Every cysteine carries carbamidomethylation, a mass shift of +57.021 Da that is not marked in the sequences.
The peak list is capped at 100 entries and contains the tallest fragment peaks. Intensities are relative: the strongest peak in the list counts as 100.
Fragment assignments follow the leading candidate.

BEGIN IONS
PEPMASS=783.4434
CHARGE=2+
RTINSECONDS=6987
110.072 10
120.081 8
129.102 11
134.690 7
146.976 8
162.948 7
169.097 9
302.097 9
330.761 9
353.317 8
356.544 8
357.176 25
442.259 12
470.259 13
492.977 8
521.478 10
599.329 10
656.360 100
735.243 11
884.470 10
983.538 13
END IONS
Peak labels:
656.360,y6
357.176,b3
470.259,b4
983.538,y9
129.102,y1-H2O
884.470,y8
Putative peptide: LDQILVLDPPSDLK
Certainty: 90%
Next best: n/a
Monoisotopic mass: 1564.8712 Da; Share of listed intensity explained: 56%; Bonds covered: 5 of 13; From protein: Vesicle-associated membrane protein-associated protein A (VAPA, A0A671VT40); Residues: 4-17; Organism: Sparus aurata; Neutral mass: 1564.872 Da; Residues the ladder does not order: L1-Q3, L7-D8, P9-K14

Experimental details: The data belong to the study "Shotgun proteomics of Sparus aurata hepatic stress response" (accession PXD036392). The sample is from Sparus aurata. Conditions of this sample: material: liver; trial: overcrowding; time: 54 days. Proteolysis: trypsin. Note that the instrument was Q Exactive.